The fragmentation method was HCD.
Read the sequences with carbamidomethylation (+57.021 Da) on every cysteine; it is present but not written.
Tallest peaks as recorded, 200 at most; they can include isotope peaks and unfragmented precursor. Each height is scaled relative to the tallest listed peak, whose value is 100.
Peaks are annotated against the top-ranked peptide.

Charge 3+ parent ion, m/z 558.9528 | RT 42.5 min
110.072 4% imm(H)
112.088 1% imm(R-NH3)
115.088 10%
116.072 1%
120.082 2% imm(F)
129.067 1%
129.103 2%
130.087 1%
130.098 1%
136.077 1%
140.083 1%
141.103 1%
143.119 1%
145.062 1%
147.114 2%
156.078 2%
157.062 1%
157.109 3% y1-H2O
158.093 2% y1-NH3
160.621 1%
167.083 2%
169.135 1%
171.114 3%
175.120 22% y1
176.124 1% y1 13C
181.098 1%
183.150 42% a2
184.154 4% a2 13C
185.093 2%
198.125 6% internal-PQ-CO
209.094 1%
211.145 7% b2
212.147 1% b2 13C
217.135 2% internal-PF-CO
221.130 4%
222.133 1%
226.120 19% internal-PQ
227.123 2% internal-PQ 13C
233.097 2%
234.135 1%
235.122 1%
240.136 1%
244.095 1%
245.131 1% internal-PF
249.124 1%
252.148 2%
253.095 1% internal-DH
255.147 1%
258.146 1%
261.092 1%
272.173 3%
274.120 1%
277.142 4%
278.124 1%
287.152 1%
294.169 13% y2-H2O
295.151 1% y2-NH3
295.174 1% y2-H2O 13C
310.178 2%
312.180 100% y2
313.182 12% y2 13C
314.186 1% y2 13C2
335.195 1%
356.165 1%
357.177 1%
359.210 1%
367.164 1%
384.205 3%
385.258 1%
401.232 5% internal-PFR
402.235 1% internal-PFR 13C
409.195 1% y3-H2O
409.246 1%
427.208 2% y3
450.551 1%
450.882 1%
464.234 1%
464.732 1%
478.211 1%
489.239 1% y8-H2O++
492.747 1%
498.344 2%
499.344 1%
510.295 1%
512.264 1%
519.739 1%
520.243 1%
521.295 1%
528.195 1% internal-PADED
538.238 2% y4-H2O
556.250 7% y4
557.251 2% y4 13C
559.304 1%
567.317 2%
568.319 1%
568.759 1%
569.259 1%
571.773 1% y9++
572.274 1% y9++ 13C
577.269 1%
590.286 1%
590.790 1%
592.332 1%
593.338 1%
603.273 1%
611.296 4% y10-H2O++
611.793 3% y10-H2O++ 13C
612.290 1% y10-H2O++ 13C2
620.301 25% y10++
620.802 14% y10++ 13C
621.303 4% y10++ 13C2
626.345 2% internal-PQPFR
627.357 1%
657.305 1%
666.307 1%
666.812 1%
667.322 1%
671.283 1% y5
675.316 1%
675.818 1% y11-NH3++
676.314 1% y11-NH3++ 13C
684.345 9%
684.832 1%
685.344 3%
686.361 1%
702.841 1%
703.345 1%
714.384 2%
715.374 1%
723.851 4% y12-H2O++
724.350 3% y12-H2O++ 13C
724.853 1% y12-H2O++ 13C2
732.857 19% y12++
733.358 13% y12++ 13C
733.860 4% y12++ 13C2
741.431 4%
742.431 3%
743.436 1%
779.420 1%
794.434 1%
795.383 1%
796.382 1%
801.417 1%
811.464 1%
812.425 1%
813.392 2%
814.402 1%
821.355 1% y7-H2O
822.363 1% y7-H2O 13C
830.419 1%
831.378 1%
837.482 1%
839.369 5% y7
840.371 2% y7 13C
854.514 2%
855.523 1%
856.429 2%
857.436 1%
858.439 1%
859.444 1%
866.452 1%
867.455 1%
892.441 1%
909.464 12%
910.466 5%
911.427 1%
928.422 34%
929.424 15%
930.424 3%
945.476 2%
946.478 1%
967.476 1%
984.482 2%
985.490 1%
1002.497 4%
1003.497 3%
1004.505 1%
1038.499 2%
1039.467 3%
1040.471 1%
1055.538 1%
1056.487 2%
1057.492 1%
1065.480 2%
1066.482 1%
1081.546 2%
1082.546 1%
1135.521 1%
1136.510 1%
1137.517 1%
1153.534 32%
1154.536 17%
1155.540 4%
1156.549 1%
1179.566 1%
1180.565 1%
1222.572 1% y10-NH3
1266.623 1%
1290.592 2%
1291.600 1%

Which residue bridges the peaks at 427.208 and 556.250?
That is a gap of 129.042, so it matches glutamate (E) (residue mass 129.043).

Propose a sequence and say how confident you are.
  PIPQPFRPADEDHR, 99%

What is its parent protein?
Serine/threonine-protein kinase B-raf (BRAF, P15056), residues 341 to 354.